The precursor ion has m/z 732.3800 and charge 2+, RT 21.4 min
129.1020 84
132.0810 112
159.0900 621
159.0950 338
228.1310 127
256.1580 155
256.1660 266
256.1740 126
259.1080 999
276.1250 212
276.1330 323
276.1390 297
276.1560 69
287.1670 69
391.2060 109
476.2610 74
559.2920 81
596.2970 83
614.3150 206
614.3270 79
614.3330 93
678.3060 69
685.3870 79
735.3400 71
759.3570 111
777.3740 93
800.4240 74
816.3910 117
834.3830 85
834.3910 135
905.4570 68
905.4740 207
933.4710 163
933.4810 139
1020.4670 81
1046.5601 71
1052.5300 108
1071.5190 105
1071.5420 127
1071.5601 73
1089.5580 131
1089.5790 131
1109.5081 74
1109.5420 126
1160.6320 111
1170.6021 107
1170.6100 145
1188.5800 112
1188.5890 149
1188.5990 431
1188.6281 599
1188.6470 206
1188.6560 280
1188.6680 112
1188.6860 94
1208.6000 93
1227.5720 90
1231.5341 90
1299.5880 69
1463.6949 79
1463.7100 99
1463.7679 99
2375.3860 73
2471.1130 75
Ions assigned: y(2) = 276.1330; y(5) = 559.2920; y(10) = 1109.5420; y(11) = 1208.6000; b(3) = 256.1660; b(9) = 905.4740; b(11) = 1089.5580; b(12) = 1188.6281; y(11)-NH3++ = 596.2970; b(8)-H2O = 800.4240; b(11)-H2O = 1071.5420; b(12)-H2O = 1170.6100; a(12) = 1160.6320; imm W = 159.0900
Rank 1: AAIVGYKDSPSVWA (0.90)
Modified residues: none; Theoretical neutral mass: 1462.7456 Da; Bonds covered: 5 of 13; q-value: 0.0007; Protein match: Profilin-1 (PFN1, P07737); Protein positions: 20-33

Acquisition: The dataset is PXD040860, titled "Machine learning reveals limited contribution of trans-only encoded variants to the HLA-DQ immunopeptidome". The sample comes from Homo sapiens. Recorded for this sample: run type: fraction series; strain: IHW09084; material: HLA-homozygous B lymphoblastoid cells; medium: RPMI with 15% fetal bovine serum and sodium pyruvate; extract: HLA-DQ-bound peptides (SPVL3 antibody affinity eluate); fraction: RP-HPLC fraction 21. Keep in mind that nobody digested this sample with a protease before measuring it. Spectra from TripleTOF 5600.